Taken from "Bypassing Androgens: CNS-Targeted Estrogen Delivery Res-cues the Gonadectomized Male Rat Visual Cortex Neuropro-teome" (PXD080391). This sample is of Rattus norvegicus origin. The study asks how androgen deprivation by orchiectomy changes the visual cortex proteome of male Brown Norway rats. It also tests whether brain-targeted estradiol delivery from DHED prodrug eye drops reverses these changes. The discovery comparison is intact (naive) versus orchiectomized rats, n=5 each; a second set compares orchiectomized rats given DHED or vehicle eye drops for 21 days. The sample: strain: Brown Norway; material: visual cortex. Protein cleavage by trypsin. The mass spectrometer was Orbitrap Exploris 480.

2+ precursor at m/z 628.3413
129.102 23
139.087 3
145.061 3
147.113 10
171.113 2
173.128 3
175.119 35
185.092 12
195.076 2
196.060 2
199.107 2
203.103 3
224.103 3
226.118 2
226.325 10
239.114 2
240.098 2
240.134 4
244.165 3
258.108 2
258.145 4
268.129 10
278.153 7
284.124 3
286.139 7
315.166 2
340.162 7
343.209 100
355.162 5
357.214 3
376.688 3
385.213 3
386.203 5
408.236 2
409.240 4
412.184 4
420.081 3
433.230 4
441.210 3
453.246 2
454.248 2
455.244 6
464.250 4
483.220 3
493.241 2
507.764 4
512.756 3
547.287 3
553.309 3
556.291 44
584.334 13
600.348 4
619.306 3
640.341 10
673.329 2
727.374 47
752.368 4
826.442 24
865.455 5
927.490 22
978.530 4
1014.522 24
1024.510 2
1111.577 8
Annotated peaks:
  129.102 y1-H2O
  147.113 y1
  240.134 b2-H2O
  258.145 b2
  278.153 y2
  376.688 b7 2+
  433.230 b8 2+
  752.368 b7
  865.455 b8
  978.530 b9
Likeliest peptide: KETHNAAIIMK
ID confidence: 90%
Competing matches: none in contention
Mods: none; Chemical formula: C54H94N16O16S; Calculated monoisotopic mass: 1254.6754 Da; Mass error: -5.9 ppm; Explained intensity: 12%; Backbone bonds with an ion: 5 of 10; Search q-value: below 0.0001; From protein: Glia maturation factor beta (Gmfb, Q63228); Protein's organism: Rattus norvegicus; Precursor neutral mass: 1254.668 Da; Order not shown by the fragments: K1-E2, T3-A7